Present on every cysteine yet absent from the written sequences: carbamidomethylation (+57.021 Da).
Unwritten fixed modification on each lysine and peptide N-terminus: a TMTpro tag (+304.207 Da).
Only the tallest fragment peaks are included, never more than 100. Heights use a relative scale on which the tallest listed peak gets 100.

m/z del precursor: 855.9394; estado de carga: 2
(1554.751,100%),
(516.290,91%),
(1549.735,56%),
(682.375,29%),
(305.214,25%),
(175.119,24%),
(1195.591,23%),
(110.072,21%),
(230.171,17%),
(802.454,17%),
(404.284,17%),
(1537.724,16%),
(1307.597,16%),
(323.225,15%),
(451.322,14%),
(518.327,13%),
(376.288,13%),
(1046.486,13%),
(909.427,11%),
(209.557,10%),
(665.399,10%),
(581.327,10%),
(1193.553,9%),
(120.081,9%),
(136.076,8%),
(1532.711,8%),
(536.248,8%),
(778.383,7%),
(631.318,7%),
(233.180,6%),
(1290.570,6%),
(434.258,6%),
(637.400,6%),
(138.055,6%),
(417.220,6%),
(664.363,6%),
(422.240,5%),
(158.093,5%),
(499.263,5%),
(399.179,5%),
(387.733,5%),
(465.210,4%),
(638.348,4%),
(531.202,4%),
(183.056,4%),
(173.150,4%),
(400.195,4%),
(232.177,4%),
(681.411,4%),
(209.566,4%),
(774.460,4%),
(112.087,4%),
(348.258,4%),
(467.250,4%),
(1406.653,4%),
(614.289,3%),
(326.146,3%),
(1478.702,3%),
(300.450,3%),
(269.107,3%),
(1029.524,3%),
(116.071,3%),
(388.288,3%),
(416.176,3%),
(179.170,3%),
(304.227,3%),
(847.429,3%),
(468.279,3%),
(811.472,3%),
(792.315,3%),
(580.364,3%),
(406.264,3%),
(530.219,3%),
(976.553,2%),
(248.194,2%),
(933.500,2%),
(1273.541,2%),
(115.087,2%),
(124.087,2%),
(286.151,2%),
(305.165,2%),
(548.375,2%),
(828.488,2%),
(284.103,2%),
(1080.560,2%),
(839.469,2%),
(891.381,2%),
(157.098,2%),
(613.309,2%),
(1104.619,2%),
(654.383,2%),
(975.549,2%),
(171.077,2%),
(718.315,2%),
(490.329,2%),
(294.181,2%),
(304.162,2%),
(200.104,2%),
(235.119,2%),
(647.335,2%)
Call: VNFHMFDVGGQR
Assignment confidence: confident, 99%
Modified residues: only the fixed ones
Molecular formula: C70[13C]7H116N20[15N]2O20S
Bonds covered: 9 of 11
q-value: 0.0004
Fragment ions:
ion	m/z
imm. H	110.072
imm. R-NH3	112.087
imm. F	120.081
internal VG	157.098
y1-NH3	158.093
y1	175.119
internal HM	269.107
y2-NH3	286.151
whole tag	305.214
a1	376.288
internal NFH	399.179
y4-NH3	400.195
b1	404.284
internal FHM	416.176
y4	417.220
a2	490.329
y5-NH3	499.263
y5	516.290
b2	518.327
internal NFHM	530.219
internal HMFD	531.202
y6-H2O	613.309
y6-NH3	614.289
y6	631.318
a3	637.400
b3	665.399
a4	774.460
y7	778.383
b4	802.454
precursor-NH3++	847.429
y8	909.427
b5	933.500
y9	1046.486
b6	1080.560
y10	1193.553
b7	1195.591
y11-NH3	1290.570
y11	1307.597

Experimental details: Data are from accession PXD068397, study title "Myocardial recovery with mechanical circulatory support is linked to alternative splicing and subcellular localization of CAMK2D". The sample material stems from Homo sapiens. Digestion enzyme: trypsin. The data come from Q Exactive HF-X. Peaks come from MaxQuant's processed lists, in which most multiply charged fragments are given as 1+.